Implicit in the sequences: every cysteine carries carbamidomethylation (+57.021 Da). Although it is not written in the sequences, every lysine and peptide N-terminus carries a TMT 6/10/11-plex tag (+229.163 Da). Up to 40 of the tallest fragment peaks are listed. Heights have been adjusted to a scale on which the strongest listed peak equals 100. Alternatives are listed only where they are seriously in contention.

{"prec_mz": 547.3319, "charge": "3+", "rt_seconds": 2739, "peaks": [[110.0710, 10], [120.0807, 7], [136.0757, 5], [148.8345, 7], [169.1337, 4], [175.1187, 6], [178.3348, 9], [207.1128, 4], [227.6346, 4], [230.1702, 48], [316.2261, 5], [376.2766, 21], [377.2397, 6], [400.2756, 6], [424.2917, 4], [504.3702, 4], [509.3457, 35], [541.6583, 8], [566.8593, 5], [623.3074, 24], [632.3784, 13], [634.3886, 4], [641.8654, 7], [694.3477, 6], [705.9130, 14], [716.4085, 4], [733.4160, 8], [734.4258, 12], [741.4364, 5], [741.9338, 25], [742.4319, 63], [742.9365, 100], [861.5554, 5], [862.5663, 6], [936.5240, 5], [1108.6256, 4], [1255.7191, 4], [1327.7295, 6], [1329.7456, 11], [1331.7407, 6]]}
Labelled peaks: 376.28 is y1+, 424.29 is y3++, 509.35 is y5++, 566.86 is y6++, 632.38 is y7++, 377.24 is b1+, 623.31 is b3+, 694.35 is b4+, 541.66 is p-NH3+++, 120.08 is F immonium, 230.17 is intact tag
Call: FMDAVNKK (prob. 99%)
PTMs: only the fixed ones
Monoisotopic mass: 1638.9736 Da
Precursor mass error: +0.2 ppm
Explained intensity: 33%
Bonds covered: 6 of 7
Measured neutral mass: 1638.974 Da
Order taken from the database: N6-K7

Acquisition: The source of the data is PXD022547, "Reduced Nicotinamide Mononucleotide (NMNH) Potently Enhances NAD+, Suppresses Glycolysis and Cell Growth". The sample derives from Homo sapiens. Proteins extracted in 8 M urea, reduced, alkylated, trypsin digested 14 h, TMT sixplex labelled, pooled, desalted, HPLC fractionated; nano-LC-MS/MS on Orbitrap Fusion Lumos in data-dependent acquisition. The sample: material: cultured cells. Enzyme: trypsin. Mass spectrometer Orbitrap Fusion Lumos, fragmentation HCD.